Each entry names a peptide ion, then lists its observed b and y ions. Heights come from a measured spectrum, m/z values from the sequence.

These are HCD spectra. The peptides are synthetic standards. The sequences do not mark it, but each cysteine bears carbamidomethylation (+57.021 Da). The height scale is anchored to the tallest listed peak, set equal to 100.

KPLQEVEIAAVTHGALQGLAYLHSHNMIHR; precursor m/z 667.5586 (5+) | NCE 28
175.119[23.0] [y(1)], 226.155[10.1] [b(2)], 412.729[13.6] [b(7) 2+], 425.262[8.9] [y(3)], 460.231[12.0] [y(11) 3+]
504.790[15.4] [b(9) 2+], 516.251[19.5] [y(8) 2+], 516.933[11.6] [y(13) 3+], 572.793[23.4] [y(9) 2+], 596.340[33.8] [b(5)]
615.007[19.6] [b(18) 3+], 654.325[66.9] [y(10) 2+], 670.345[13.6] [y(5)], 685.687[17.9] [y(18) 3+], 689.844[100.0] [y(11) 2+]
695.409[23.4] [b(6)], 719.369[32.5] [y(19) 3+], 746.385[23.8] [y(12) 2+], 752.392[21.6] [y(20) 3+], 772.925[32.6] [b(15) 2+]
774.896[77.1] [y(13) 2+], 776.071[74.6] [y(21) 3+], 799.750[75.9] [y(22) 3+], 824.451[90.7] [b(7)], 829.467[38.2] [b(16) 2+]
837.445[33.9] [y(23) 3+], 880.459[46.6] [y(24) 3+], 893.497[15.1] [b(17) 2+], 895.468[19.3] [y(15) 2+], 922.007[58.0] [b(18) 2+]
937.535[23.3] [b(8)]

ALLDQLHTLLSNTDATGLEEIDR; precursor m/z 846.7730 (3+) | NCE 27
175.119[11.7] [y(1)], 185.128[24.8] [b(2)], 290.146[9.6] [y(2)], 298.213[5.9] [b(3)], 387.703[1.8] [y(6) 2+]
403.230[10.8] [y(3)], 413.239[4.4] [b(4)], 416.214[1.4] [y(7) 2+], 446.748[2.0] [b(8) 2+], 466.738[7.5] [y(8) 2+]
502.256[2.3] [y(9) 2+], 503.290[6.2] [b(9) 2+], 532.273[22.2] [y(4)], 541.298[3.5] [b(5)], 559.832[4.7] [b(10) 2+]
603.348[3.4] [b(11) 2+], 610.294[2.9] [y(11) 2+], 654.382[3.7] [b(6)], 660.370[5.1] [b(12) 2+], 661.315[47.5] [y(5)]
710.893[17.5] [b(13) 2+], 767.373[3.6] [y(14) 2+], 768.407[13.6] [b(14) 2+], 774.399[27.5] [y(6)], 791.441[4.9] [b(7)]
803.925[7.9] [b(15) 2+], 823.915[2.0] [y(15) 2+], 831.421[100.0] [y(7)], 854.449[7.3] [b(16) 2+], 882.960[3.3] [b(17) 2+]
892.489[10.0] [b(8)], 932.468[70.2] [y(8)], 939.502[1.5] [b(18) 2+], 942.969[1.9] [y(17) 2+], 999.511[1.7] [y(18) 2+]
1003.505[39.6] [y(9)], 1004.023[1.2] [b(19) 2+], 1005.573[26.7] [b(9)], 1063.540[2.2] [y(19) 2+], 1121.053[5.9] [y(20) 2+]
1177.595[9.3] [y(21) 2+], 1205.689[10.9] [b(11)], 1219.580[11.7] [y(11)], 1319.732[5.4] [b(12)], 1333.623[4.5] [y(12)]
1420.655[5.8] [y(13)], 1533.739[0.8] [y(14)], 1535.806[3.7] [b(14)], 1606.844[2.6] [b(15)], 1747.871[1.1] [y(16)]

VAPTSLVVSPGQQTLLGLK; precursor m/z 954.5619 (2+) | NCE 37
147.113[15.7] [y(1)], 171.113[32.5] [b(2)], 260.197[4.8] [y(2)], 268.166[5.9] [b(3)], 317.218[23.4] [y(3)]
369.213[7.2] [b(4)], 430.302[27.2] [y(4)], 456.245[4.7] [b(5)], 527.816[6.2] [y(10) 2+], 543.386[23.3] [y(5)]
569.329[30.2] [b(6)], 644.434[27.1] [y(6)], 668.398[12.4] [b(7)], 772.493[15.2] [y(7)], 854.498[2.7] [b(9)]
900.551[5.4] [y(8)], 957.573[10.9] [y(9)], 1054.625[100.0] [y(10)], 1141.658[65.7] [y(11)], 1240.726[49.6] [y(12)]
1339.794[20.5] [y(13)], 1452.878[4.6] [y(14)], 1539.911[5.7] [y(15)]

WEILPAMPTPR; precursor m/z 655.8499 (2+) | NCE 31
175.119[2.1] [y(1)], 272.172[0.7] [y(2)], 316.129[54.3] [b(2)], 385.205[5.7] [y(7) 2+], 429.213[28.2] [b(3)]
441.747[1.0] [y(8) 2+], 470.272[6.1] [y(4)], 542.297[2.1] [b(4)], 601.313[3.0] [y(5)], 672.350[4.5] [y(6)]
769.403[100.0] [y(7)], 882.487[20.0] [y(8)], 995.571[22.0] [y(9)], 1124.613[5.0] [y(10)]

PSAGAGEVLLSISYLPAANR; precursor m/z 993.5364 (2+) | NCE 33
175.119[11.7] [y(1)], 185.092[14.5] [b(2)], 256.129[12.6] [b(3)], 289.162[3.9] [y(2)], 313.151[15.1] [b(4)]
360.199[5.0] [y(3)], 384.188[15.9] [b(5)], 431.236[5.8] [y(4)], 441.209[4.6] [b(6)], 528.289[83.3] [y(5)]
546.296[5.1] [y(10) 2+], 570.252[44.2] [b(7)], 669.320[36.6] [b(8)], 782.404[23.4] [b(9)], 804.436[20.0] [y(7)]
891.468[62.4] [y(8)], 895.488[11.2] [b(10)], 1004.552[34.2] [y(9)], 1091.584[100.0] [y(10)], 1204.668[77.5] [y(11)]
1317.753[79.6] [y(12)], 1416.821[45.4] [y(13)], 1545.864[9.6] [y(14)], 1602.885[30.4] [y(15)], 1673.922[7.5] [y(16)]
1730.944[11.2] [y(17)]